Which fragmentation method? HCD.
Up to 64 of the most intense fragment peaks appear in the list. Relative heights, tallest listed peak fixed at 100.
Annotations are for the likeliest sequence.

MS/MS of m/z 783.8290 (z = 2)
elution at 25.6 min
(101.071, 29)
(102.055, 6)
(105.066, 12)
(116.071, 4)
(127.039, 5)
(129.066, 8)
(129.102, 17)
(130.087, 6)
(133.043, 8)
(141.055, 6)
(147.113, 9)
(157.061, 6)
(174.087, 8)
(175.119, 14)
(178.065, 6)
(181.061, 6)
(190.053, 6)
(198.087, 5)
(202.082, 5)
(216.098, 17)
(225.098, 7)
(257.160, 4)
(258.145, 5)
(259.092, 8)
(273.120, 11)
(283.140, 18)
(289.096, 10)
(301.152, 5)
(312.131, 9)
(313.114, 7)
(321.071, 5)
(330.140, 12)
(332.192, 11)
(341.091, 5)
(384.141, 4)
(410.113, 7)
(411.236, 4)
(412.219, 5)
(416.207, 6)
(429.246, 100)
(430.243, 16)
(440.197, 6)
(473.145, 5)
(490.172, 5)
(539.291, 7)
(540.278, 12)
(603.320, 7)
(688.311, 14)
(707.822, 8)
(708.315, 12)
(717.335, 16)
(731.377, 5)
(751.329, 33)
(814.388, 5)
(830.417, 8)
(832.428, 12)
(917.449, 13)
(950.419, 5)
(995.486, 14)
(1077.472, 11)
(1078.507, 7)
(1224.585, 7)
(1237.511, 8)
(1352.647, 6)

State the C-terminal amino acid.
Lysine, symbol K.

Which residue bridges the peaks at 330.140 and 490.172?
It works out to 160.032, which fits cysteine (C) with carbamidomethylation (residue mass 160.031).

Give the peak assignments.
- y1, 147.113
- y3, 332.192
- y4, 429.246
- y6, 717.335
- y7, 830.417
- y8, 917.449
- y9, 1077.472
- y10, 1237.511
- b2, 202.082
- b3, 330.140
- b4, 490.172
- y1-H2O, 129.102
- y1-NH3, 130.087
- y2-H2O, 257.160
- y2-NH3, 258.145
- y4-H2O, 411.236
- y4-NH3, 412.219
- y5-NH3, 540.278
- b3-H2O, 312.131
- b3-NH3, 313.114
- b4-NH3, 473.145
- a2, 174.087
- int. QPG, 283.140
- Q immonium, 101.071
- C(cam) immonium, 133.043

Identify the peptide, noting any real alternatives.
NSQC(cam)C(cam)SLC(cam)QPGQK
Confidence in the match: high, 99%

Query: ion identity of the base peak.
m/z 429.246: y4, the last 4 residues (PGQK), charge 1+.

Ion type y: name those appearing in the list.
y1, y3, y4, y6, y7, y8, y9 and y10.

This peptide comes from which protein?
Tumor necrosis factor receptor superfamily member 5 (CD40, P25942), residues 34 to 46.

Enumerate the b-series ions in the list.
b2, b3 and b4.